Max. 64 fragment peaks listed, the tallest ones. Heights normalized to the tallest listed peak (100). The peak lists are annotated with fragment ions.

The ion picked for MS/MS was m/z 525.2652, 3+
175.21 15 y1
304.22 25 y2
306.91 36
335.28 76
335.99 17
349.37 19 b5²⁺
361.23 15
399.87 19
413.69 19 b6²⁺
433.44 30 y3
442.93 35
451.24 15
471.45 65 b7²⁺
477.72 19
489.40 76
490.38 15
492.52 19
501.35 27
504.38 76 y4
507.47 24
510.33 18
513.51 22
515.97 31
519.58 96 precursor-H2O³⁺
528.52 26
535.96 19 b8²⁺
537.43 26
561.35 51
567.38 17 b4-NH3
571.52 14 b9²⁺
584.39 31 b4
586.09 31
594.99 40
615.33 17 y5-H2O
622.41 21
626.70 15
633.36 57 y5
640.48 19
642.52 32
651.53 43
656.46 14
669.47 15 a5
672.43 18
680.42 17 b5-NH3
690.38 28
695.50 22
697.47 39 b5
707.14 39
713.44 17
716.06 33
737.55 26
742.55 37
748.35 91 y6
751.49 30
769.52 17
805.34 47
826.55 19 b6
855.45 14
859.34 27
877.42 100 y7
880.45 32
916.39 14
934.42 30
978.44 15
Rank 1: [+57.0215]-KRELIEDEAEER
Assignment confidence: weak
Other candidates: KRE[+57.0215]LIEDEAEER - very weak; K[+57.0215]RELIEDEAEER - very weak
Precursor neutral mass: 1572.774 Da

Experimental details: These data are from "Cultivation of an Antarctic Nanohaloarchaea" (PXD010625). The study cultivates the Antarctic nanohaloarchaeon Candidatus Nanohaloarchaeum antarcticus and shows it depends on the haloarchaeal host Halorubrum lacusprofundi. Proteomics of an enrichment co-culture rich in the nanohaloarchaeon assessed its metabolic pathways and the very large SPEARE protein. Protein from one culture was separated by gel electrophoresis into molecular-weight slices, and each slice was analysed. Sample conditions: run type: fraction series; organism: Candidatus Nanohaloarchaeum antarcticus with Halorubrum lacusprofundi (enrichment co-culture); material: cells (whole cell protein extract); extract: SDS-PAGE gel slice, in-gel trypsin digest; fraction: gel slice below 52 kDa. The digestion used trypsin. Acquisition instrument: Orbitrap Fusion Lumos. Fragment masses are of low resolution, good to about 0.5 m/z.